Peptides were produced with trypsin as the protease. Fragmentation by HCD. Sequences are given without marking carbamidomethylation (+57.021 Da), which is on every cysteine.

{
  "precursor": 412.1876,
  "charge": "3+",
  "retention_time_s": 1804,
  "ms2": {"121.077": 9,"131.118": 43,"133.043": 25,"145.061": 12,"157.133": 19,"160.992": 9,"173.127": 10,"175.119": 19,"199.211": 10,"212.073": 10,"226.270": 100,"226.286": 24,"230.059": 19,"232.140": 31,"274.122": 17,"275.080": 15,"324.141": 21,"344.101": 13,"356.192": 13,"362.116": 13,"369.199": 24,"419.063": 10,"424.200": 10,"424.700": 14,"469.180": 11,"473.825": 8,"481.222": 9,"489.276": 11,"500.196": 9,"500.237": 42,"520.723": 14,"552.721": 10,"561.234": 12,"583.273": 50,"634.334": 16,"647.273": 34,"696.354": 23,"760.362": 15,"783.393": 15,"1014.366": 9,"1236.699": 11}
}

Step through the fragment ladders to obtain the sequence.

Precursor m/z 412.1876, charge 3+, neutral mass 1233.541 Da.

y ladder as read from the C-terminus, with water plus a proton (19.018) as the base:
y1 175.119: +156.101 = R
y2 232.140: +57.021 = G
y3 369.199: +137.059 = H
y4 500.237: +131.038 = M
y5 647.273: +147.036 = M(+15.99)
y6 760.362: +113.089 = L/I
From the final y ion to the whole peptide (MH+): 474.19 = an unresolved gap

These singly charged ions give only part of the sequence: (474.19 Da)LM[+15.9949]MHGR. Any L could be I.

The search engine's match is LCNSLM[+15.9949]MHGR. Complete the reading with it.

The gap of 474.19 is LC[+57.0215]NS, calculated 474.190.
The whole peptide comes to 1233.542 Da, against 1233.541 measured.

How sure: 0.98
Fragment matches:
133.043	immonium C(cam)
175.119	y1
232.140	y2
274.122	b2
324.141	y5²⁺
344.101	int. CNS-H2O
362.116	int. CNS
369.199	y3
424.200	y7²⁺
481.222	y8²⁺
500.237	y4
552.721	y9-NH3²⁺
561.234	y9²⁺
583.273	y5-CH4SO
647.273	y5
760.362	y6
783.393	y7-CH4SO